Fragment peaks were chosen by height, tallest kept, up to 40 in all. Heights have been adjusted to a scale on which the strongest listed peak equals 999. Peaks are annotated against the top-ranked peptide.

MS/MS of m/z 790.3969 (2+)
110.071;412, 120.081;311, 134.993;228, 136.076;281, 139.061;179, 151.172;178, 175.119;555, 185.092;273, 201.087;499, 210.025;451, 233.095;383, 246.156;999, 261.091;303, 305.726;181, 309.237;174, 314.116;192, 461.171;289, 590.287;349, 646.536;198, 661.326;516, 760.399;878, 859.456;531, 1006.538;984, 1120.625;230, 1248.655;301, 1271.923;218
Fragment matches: y1 +R = 175.119, y5 = 590.287, y6 +A = 661.326, y7 +V = 760.399, y8 +V = 859.456, y9 +F = 1006.538, y11 +EI = 1248.655, b2 +EM = 261.091, b4 +AE = 461.171, b3-H2O = 314.116, a2 = 233.095, internal AE = 201.087, imm F = 120.081
Candidate peptides: {"EMAEIFVVASEAQR": "99%"}
Mods: none
Elemental formula: C68H110N18O23S
Explained intensity: 60%
Source protein: Rhodanese domain-containing protein (LtaPh_0400500, A0A640K8H9)
Residues: 186-199
Protein's organism: Leishmania tarentolae
Measured neutral mass: 1578.779 Da
Order not shown by the fragments: E1-M2, S10-Q13

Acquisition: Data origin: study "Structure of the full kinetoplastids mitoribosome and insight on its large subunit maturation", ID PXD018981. The study covers Leishmania tarentolae and Trypanosoma cruzi cruzi. Proteins were digested with trypsin. Which instrument and fragmentation? Q Exactive and HCD.